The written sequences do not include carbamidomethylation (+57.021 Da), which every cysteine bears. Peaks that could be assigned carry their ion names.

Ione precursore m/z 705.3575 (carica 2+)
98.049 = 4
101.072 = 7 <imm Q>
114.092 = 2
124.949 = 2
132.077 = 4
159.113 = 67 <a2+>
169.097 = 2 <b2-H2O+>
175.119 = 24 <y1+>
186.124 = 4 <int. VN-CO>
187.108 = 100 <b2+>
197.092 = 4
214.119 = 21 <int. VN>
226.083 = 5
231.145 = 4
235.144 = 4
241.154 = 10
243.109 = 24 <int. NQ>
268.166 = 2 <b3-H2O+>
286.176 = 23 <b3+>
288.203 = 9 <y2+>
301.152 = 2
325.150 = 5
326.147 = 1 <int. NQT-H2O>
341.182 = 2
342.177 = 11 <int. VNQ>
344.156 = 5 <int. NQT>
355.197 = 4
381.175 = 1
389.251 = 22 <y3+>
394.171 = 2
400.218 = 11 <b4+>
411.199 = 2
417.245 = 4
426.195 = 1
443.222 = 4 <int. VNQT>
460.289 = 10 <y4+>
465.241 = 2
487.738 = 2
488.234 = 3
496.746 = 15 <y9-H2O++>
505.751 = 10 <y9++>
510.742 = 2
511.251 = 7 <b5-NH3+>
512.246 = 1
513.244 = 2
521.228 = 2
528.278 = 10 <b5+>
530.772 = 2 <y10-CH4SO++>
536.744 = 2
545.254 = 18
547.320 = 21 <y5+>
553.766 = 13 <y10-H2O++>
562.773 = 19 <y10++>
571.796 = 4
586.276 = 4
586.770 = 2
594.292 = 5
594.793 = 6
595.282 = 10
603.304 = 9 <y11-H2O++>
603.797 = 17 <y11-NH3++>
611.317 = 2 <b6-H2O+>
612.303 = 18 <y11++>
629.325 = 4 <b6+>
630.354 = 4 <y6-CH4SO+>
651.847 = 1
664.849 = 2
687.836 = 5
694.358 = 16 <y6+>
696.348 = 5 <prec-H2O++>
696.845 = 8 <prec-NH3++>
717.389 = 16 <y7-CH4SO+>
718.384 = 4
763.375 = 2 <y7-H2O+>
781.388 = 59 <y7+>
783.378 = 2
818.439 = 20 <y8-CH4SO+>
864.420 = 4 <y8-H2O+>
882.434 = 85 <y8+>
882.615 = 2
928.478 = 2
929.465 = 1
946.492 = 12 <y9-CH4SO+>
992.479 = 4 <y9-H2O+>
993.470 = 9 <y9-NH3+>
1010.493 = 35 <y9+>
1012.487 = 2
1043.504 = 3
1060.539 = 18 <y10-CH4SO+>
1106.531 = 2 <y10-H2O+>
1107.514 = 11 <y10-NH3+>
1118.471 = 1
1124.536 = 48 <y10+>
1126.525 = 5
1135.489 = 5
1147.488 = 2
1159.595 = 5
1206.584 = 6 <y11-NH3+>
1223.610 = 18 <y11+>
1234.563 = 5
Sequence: SVVNQTSM[Oxidation]SATIR
Probability: 99%
Elemental formula: C56H100N18O22S
Calculated monoisotopic mass: 1408.6980 Da
Precursor error: +1.7 ppm
Explained intensity: 84%
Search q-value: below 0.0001
Stretches of unproven order: S1-V2

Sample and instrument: Sample conditions: organism: Synechococcus; treatment: cyanophage infection. Proteolysis was carried out with trypsin. Instrument used: Q Exactive. Fragmentation used: HCD.